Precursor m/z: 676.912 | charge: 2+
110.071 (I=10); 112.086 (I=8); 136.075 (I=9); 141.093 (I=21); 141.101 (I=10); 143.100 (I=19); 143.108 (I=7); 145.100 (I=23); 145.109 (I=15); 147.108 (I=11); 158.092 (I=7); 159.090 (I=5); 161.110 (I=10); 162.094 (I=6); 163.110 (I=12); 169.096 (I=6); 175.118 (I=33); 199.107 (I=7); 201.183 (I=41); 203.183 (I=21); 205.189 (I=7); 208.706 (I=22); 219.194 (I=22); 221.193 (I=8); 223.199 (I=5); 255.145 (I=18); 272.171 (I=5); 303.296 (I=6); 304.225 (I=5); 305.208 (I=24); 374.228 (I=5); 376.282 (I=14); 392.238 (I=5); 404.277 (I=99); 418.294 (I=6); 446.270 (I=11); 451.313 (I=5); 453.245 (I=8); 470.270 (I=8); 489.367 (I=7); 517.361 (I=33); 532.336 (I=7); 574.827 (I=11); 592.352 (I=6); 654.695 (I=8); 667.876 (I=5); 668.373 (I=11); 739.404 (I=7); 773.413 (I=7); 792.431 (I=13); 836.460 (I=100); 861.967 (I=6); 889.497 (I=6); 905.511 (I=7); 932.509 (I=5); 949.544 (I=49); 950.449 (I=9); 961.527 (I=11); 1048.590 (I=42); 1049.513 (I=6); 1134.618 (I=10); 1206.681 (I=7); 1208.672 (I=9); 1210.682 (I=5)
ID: [+304.2054]-VIPAPTPTPR (confident)
Formula: C55[13C]7H105N16[15N]O16
Calculated monoisotopic mass: 1351.8130 Da
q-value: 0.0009
Matched peaks: 836.460 [y8]; 404.277 [b1]; 949.544 [y9]; 175.118 [y1]; 517.361 [b2]; 255.145 [y2-17]; 376.282 [a1]; 668.373 [y6]; 141.101 [int. PA-28]; 112.086 [imm. R-17]; 470.270 [y4]; 453.245 [y4-17]; 158.092 [y1-17]; 739.404 [y7]; 489.367 [a2]; 199.107 [int. PT]; 169.096 [int. PA]; 272.171 [y2]; 932.509 [y9-17]

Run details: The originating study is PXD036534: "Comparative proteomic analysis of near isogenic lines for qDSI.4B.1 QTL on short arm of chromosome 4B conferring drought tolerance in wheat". The sample analysed here came from Triticum aestivum. Near-isogenic wheat lines differing at the drought tolerance QTL qDSI.4B.1 on chromosome 4BS (tolerant versus susceptible isolines) were grown under well-watered or drought stress conditions, and flag leaves were sampled 7 days after anthesis. Leaf proteomes were compared by iTRAQ 8-plex labelling to find proteins behind the tolerance, with three biological replicates. Recorded for this sample: strain: near-isogenic line pair qDSI.4B.1-8; material: flag leaf; time: 7 days after anthesis; fraction: 8. Digestion was done with trypsin. The mass spectrometer was Q Exactive HF.